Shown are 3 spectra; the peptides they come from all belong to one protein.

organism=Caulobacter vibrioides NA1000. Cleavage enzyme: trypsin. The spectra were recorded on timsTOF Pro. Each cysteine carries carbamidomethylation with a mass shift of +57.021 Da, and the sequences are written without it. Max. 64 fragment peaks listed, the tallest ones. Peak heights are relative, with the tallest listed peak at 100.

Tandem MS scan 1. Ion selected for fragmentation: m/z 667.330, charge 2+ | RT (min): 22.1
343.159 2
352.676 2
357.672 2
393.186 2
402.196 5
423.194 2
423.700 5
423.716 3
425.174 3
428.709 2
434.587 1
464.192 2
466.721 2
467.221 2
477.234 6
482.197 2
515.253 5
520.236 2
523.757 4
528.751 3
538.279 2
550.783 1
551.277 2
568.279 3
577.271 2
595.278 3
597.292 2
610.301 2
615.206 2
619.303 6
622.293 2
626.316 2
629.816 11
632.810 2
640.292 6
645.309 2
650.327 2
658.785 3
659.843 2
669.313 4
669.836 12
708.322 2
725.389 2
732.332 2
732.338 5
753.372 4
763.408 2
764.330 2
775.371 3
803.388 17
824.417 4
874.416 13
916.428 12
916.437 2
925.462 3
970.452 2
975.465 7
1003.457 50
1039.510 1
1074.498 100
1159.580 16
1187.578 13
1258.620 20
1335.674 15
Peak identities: 343.159 is int AAEA | 357.672 is b7-H2O^2 | 393.186 is b8-H2O^2 | 402.196 is b8^2 | 425.174 is b4 | 428.709 is b9-H2O^2 | 464.192 is b5-H2O | 482.197 is b5 | 528.751 is b11-H2O^2 | 577.271 is b6-H2O | 595.278 is b6 | 629.816 is b13^2 | 732.338 is b7 | 803.388 is b8 | 874.416 is b9 | 975.465 is a10 | 1003.457 is b10 | 1074.498 is b11 | 1159.580 is a12 | 1187.578 is b12 | 1258.620 is b13
Likeliest peptide: ASHEGIHAAEAIAG 99%

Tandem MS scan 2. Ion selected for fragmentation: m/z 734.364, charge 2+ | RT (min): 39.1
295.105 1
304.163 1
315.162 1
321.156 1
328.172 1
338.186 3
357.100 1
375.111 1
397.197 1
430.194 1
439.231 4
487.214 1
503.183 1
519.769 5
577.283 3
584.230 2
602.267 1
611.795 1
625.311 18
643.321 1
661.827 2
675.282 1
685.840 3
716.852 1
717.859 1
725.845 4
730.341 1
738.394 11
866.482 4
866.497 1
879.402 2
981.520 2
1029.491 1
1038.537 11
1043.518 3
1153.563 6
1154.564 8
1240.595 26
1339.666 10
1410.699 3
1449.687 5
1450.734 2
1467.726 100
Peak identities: 315.162 is b4 | 321.156 is y2-NH3 | 338.186 is y2 | 430.194 is b5 | 439.231 is y3 | 487.214 is b6 | 519.769 is y8^2 | 577.283 is y9^2 | 584.230 is b7-H2O | 611.795 is y10-H2O^2 | 625.311 is y4 | 661.827 is y11-NH3^2 | 725.845 is p-NH3^2 | 730.341 is b8 | 738.394 is y5 | 866.482 is y6 | 981.520 is y7 | 1029.491 is b10 | 1038.537 is y8 | 1153.563 is y9 | 1154.564 is y9+i | 1240.595 is y10 | 1339.666 is y11 | 1410.699 is y12 | 1467.726 is p
Likeliest peptide: GAVSDGDKIWTYR 99%

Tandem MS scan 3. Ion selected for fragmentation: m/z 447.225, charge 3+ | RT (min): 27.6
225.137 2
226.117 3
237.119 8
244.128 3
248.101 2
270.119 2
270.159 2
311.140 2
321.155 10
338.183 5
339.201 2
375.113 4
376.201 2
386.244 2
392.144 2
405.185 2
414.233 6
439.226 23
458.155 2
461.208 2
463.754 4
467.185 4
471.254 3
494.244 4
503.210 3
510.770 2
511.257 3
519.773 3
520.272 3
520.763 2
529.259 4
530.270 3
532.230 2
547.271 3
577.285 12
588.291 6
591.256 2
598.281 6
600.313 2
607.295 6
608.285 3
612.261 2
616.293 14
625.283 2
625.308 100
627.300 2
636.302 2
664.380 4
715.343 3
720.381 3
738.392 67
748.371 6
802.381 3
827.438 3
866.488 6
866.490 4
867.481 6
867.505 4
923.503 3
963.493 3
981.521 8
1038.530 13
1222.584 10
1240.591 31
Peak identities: 244.128 is int DK | 321.155 is y2-NH3 | 338.183 is y2 | 375.113 is int SDGD | 414.233 is int GDKI | 439.226 is y3 | 510.770 is y8-H2O^2 | 511.257 is y8-NH3^2 | 519.773 is y8^2 | 520.272 is y8^2+i | 577.285 is y9^2 | 607.295 is y4-H2O | 608.285 is y4-NH3 | 625.308 is y4 | 720.381 is y5-H2O | 738.392 is y5 | 866.488 is y6 | 963.493 is y7-H2O | 981.521 is y7 | 1038.530 is y8 | 1222.584 is y10-H2O | 1240.591 is y10
Likeliest peptide: VSDGDKIWTYR 99%

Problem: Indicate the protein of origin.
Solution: Dihydrolipoyl dehydrogenase (CCNA_01805, A0A0H3C955).

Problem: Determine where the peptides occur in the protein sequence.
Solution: GAVSDGDKIWTYR (157-169), VSDGDKIWTYR (159-169), ASHEGIHAAEAIAG (324-337).

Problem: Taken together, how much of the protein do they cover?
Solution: covered=27; length=466 residues; coverage=6%